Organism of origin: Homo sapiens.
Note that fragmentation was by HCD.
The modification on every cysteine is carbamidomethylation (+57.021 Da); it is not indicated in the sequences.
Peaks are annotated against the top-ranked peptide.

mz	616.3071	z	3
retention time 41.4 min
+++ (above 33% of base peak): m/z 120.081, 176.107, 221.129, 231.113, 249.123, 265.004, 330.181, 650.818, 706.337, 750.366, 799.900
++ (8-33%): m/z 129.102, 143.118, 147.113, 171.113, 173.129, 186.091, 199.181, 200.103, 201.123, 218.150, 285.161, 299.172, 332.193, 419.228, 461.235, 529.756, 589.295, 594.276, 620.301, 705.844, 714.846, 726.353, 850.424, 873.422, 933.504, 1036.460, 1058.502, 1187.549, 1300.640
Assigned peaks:
m/z 147.113: y1 +K
m/z 218.150: y2 +A
m/z 332.193: y3 +N
m/z 461.235: y4 +E
m/z 589.295: y5 +Q
m/z 726.353: y6 +H
m/z 873.422: y7 +F
m/z 1058.502: y9 +GQ
m/z 529.756: y9^2+
m/z 1187.549: y10 +E
m/z 594.276: y10^2+
m/z 1300.640: y11 +L
m/z 650.818: y11^2+
m/z 714.846: y12^2+ +Q
m/z 750.366: y13^2+ +A
m/z 799.900: y14^2+ +V
m/z 850.424: y15^2+ +T
m/z 249.123: b2 +FT
m/z 419.228: b4 +VA
m/z 129.102: y1-H2O
m/z 201.123: y2-NH3
m/z 705.844: y12-H2O^2+
m/z 706.337: y12-NH3^2+
m/z 231.113: b2-H2O
m/z 330.181: b3-H2O
m/z 221.129: a2
m/z 143.118: internal VA-CO
m/z 171.113: internal VA
m/z 200.103: internal AQ
m/z 299.172: internal VAQ
m/z 120.081: immonium F
Leading candidate: FTVAQLEGQFHQENAK
Confidence: secure, 99%
Modified residues: none
Elemental formula: C82H123N23O26
Calculated mass: 1845.9010 Da
Cleavages seen: 14 of 15
Neutral mass: 1845.899 Da
Stretches of unproven order: G8-Q9